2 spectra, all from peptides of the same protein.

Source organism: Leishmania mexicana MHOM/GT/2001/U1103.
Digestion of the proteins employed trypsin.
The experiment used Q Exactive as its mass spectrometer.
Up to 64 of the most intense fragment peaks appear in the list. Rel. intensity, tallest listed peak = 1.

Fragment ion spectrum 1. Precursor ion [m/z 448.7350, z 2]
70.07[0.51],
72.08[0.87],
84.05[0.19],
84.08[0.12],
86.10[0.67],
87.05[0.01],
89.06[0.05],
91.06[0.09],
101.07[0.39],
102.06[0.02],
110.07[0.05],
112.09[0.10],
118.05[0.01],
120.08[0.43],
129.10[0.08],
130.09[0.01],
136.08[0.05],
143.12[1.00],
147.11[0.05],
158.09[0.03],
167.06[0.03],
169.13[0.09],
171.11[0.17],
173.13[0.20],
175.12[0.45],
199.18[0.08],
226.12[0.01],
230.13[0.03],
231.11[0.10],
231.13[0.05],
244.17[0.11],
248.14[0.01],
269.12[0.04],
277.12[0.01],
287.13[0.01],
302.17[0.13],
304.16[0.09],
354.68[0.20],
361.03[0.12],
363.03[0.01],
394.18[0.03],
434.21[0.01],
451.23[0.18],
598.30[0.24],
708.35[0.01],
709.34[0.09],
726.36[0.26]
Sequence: AVQFFER
Estimated confidence: 0.99
Ion assignments:
mz,ion
175.12,y1
304.16,y2
451.23,y3
598.30,y4
726.36,y5
171.11,b2
158.09,y1-17
287.13,y2-17
434.21,y3-17
708.35,y5-18
709.34,y5-17
354.68,y5-18^2+
143.12,a2
277.12,internal-FE
72.08,immonium V
84.05,immonium E-18
101.07,immonium Q
102.06,immonium E
112.09,immonium R-17
120.08,immonium F

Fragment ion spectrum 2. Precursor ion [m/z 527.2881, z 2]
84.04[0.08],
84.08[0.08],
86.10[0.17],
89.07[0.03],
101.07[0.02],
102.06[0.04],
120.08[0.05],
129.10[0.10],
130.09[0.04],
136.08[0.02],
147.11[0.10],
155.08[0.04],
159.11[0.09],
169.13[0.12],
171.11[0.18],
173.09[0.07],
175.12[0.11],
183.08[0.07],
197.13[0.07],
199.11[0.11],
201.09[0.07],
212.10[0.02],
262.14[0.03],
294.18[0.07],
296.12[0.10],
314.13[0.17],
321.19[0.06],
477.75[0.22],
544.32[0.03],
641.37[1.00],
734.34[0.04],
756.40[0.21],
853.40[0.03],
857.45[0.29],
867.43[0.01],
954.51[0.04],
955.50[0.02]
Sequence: VPTDPNALAR
Estimated confidence: 0.99
Ion assignments:
mz,ion
175.12,y1
544.32,y5
641.37,y6
321.19,y6^2+
756.40,y7
857.45,y8
954.51,y9
477.75,y9^2+
197.13,b2
169.13,a2
171.11,internal-PT-28
199.11,internal-PT
212.10,internal-PN
296.12,internal-PTD-18
314.13,internal-PTD
86.10,immonium L/I

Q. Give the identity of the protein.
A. Intraflagellar transport protein IFT88 (LMXM_27_1130, E9AZ16).

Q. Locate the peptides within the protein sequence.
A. VPTDPNALAR (573-582), AVQFFER (630-636).

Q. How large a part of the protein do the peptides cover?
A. Coverage = 17/811 residues = 2%.